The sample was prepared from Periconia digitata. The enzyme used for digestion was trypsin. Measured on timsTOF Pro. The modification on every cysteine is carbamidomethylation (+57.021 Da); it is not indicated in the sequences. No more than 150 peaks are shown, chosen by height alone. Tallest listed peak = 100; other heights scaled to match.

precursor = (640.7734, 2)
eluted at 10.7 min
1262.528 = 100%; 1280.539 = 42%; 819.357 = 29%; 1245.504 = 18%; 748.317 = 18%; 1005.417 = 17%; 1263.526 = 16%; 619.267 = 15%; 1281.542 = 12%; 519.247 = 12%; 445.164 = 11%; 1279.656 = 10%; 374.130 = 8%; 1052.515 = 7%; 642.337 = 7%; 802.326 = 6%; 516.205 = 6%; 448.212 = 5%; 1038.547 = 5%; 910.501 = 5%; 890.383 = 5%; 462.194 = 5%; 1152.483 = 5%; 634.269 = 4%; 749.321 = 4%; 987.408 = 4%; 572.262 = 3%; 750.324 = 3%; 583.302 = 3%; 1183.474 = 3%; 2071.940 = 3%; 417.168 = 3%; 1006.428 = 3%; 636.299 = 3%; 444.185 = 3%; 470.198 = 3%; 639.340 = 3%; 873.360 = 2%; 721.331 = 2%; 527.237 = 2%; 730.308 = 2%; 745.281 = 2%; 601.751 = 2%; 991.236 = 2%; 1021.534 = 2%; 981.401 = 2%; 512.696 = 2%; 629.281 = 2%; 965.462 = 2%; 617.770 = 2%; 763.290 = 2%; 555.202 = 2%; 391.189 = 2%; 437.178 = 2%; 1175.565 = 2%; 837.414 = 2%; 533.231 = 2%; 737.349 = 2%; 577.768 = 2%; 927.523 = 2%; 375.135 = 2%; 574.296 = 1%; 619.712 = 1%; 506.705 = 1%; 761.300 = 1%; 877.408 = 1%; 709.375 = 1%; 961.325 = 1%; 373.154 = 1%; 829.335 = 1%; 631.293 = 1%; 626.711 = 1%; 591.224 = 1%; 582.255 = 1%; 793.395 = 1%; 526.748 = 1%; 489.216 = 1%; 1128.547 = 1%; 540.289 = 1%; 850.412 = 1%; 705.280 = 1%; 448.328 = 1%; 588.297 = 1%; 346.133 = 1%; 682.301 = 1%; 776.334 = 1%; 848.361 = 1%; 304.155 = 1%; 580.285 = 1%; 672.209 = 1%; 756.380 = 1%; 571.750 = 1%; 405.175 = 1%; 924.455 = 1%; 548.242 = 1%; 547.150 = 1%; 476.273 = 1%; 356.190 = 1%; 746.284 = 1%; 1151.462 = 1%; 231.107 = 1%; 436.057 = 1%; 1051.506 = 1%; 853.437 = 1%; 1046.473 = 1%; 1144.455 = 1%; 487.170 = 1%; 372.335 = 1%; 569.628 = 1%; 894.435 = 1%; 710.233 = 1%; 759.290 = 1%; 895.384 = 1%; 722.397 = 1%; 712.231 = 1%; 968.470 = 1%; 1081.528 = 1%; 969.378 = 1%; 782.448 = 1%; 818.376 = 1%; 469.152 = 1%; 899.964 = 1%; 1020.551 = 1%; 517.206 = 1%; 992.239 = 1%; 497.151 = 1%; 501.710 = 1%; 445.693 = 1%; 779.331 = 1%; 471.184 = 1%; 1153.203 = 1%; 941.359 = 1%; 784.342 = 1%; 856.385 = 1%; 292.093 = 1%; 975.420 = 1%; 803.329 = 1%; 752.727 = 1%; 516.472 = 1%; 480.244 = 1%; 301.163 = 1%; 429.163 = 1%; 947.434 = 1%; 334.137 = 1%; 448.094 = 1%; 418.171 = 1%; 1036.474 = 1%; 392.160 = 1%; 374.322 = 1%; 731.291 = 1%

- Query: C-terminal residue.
  That is arginine (R).

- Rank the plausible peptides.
  QFDAANDAGSER 99%

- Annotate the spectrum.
  1280.54 precursor, 819.36 y8, 748.32 y7, 1005.42 y10, 1281.54 precursor 13C, 519.25 y5, 445.16 b4-NH3, 374.13 b3-NH3, 802.33 y8-NH3, 516.21 b5-NH3, 448.21 y4, 890.38 y9, 462.19 b4, 1152.48 y11, 634.27 y6, 749.32 y7 13C, 987.41 y10-H2O, 750.32 y7 13C2, 1006.43 y10 13C, 444.19 b4-H2O, 873.36 y9-NH3, 730.31 y7-H2O, 745.28 b7-NH3, 391.19 y3, 533.23 b5, 375.14 b3-NH3 13C, 304.16 y2, 405.18 FDAA internal, 746.28 b7-NH3 13C, 517.21 b5-NH3 13C, 445.69 y9++, 803.33 y8-NH3 13C, 334.14 FDA internal, 731.29 y7-NH3

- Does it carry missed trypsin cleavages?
  No site was missed.